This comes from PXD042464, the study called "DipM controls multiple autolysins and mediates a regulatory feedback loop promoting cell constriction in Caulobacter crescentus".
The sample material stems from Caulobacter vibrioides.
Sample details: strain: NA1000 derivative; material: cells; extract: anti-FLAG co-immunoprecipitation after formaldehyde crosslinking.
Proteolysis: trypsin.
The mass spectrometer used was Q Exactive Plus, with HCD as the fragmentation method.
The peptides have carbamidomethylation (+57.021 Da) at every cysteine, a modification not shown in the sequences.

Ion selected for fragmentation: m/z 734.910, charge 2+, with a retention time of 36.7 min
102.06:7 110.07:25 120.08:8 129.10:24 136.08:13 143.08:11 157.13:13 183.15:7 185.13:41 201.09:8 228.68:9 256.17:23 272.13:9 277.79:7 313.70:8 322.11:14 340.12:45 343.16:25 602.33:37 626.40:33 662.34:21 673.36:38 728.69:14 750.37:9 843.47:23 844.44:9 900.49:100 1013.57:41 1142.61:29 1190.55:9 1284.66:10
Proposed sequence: IAAAELGGLAPTQTR [99%]
Chemical formula: C63H109N19O21
Calculated monoisotopic mass: 1467.8045 Da
Share of listed intensity explained: 60%
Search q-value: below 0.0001
Neutral mass: 1467.805 Da
Order not fixed by the main ion series: I1-A2, G8-L9, P11-R15
Annotated peaks: 602.33: y5+ | 673.36: y6+ | 843.47: y8+ | 900.49: y9+ | 1013.57: y10+ | 1142.61: y11+ | 185.13: b2+ | 256.17: b3+ | 157.13: a2+ | 143.08: internal AA | 201.09: internal AE | 272.13: internal AAE | 343.16: internal AAAE | 102.06: Imm-E